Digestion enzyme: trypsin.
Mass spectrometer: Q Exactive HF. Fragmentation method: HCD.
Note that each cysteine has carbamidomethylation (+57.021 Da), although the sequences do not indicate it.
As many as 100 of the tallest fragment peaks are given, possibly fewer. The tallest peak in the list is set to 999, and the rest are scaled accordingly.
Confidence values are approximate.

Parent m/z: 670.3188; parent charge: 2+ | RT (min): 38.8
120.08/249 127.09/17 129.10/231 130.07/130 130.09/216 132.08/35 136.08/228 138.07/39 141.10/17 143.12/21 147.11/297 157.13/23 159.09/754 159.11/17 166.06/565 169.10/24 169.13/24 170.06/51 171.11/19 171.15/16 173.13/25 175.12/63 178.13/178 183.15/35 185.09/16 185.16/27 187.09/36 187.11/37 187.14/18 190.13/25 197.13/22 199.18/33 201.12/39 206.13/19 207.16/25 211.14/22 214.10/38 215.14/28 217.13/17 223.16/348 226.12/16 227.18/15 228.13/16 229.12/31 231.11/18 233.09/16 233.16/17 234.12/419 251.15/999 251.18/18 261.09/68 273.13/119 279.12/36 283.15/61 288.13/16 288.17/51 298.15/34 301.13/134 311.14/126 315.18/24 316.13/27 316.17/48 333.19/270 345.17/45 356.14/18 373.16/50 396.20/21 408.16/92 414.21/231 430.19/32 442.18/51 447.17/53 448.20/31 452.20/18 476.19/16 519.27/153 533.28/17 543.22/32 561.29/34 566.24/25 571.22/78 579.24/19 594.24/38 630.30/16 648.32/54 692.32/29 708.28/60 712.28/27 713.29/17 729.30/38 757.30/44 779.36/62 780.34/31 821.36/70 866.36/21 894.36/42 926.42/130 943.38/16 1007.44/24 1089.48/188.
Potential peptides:
1) LHYFMEWWK (0.99)
Molecular formula: C68H86N14O13S; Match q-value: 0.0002; Observed mass: 1338.623 Da; Stretches of unproven order: L1-H2
Peak identities: {"imm F": 120.08, "y1-H2O": 129.10, "y1-NH3": 130.09, "imm Y": 136.08, "y1": 147.11, "imm W": 159.09, "a2": 223.16, "int(ME-CO)": 233.09, "b2": 251.15, "int(ME)": 261.09, "int(HY-CO)": 273.13, "int(FM)": 279.12, "int(YF-CO)": 283.15, "int(EW-CO)": 288.13, "int(HY)": 301.13, "int(YF)": 311.14, "y2-H2O": 315.18, "int(EW)": 316.13, "y2-NH3": 316.17, "y2": 333.19, "int(WW-CO)": 345.17, "int(WW)": 373.16, "b3-H2O": 396.20, "int(FME)": 408.16, "b3": 414.21, "int(YFM)": 442.18, "int(MEW)": 447.17, "int(HYF)": 448.20, "y3": 519.27, "a4": 533.28, "b4": 561.29, "int(YFME)": 571.22, "int(HYFM)": 579.24, "int(FMEW)": 594.24, "y4-H2O": 630.30, "y4": 648.32, "b5": 692.32, "y5": 779.36, "b6": 821.36, "y6": 926.42, "b7": 1007.44, "y7": 1089.48}